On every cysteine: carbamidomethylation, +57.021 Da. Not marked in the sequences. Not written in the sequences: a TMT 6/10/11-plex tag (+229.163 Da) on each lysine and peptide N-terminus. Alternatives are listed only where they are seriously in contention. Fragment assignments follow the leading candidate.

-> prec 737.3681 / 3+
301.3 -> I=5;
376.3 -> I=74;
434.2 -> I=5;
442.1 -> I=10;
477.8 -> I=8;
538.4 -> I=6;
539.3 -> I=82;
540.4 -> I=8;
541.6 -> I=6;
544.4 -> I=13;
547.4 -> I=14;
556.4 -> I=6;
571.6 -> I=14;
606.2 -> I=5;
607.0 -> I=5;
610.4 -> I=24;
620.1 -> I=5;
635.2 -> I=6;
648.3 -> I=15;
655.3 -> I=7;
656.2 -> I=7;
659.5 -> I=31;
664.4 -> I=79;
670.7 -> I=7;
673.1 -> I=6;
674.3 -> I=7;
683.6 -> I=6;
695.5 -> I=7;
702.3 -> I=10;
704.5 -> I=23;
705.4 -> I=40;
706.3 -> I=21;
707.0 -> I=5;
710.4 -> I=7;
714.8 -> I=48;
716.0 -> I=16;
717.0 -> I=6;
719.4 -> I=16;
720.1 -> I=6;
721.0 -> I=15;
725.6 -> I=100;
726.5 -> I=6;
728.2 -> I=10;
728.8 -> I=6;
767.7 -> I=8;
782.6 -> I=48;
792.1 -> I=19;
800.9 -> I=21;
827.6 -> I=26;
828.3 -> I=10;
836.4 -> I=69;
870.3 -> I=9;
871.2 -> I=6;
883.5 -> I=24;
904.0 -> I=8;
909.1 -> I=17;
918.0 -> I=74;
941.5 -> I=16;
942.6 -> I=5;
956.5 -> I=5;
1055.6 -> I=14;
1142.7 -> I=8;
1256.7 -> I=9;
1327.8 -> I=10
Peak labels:
376.3 y1 +K
539.3 y2 +Y
610.4 y3 +A
725.6 y4 +D
782.6 y5 +G
883.5 y6 +T
477.8 y7²⁺ +A
635.2 y10²⁺ +NSN
728.2 y12²⁺ +NA
544.4 b2 +QW
659.5 b3 +D
870.3 b5 +PN
941.5 b6 +A
1055.6 b7 +N
1142.7 b8 +S
1256.7 b9 +N
1327.8 b10 +A
664.4 b10²⁺
714.8 b11²⁺ +T
800.9 b13²⁺ +GD
836.4 b14²⁺ +A
918.0 b15²⁺ +Y
655.3 b10-H2O²⁺
792.1 b13-H2O²⁺
827.6 b14-H2O²⁺
909.1 b15-H2O²⁺
540.4 y2 M+1
726.5 y4 M+1
871.2 b5 M+1
942.6 b6 M+1
First choice: QWDPNANSNATGDAYK, 99%
Chemical formula: C90[13C]8H146N24[15N]2O32
Monoisotopic mass: 2209.0806 Da
Precursor error: +0.9 ppm
Share of listed intensity explained: 72%
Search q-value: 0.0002
Source protein: U1 small nuclear ribonucleoprotein 70 kDa (PAPYR_979, A0ABQ8UT90)
Taxon: Paratrimastix pyriformis
Neutral mass: 2209.082 Da
Stretches of unproven order: Q1-W2

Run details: This one is from Paratrimastix pyriformis. Digest: trypsin. Precursors were fragmented using CID; instrument: Orbitrap Fusion. Fragment tolerance: 0.5 m/z.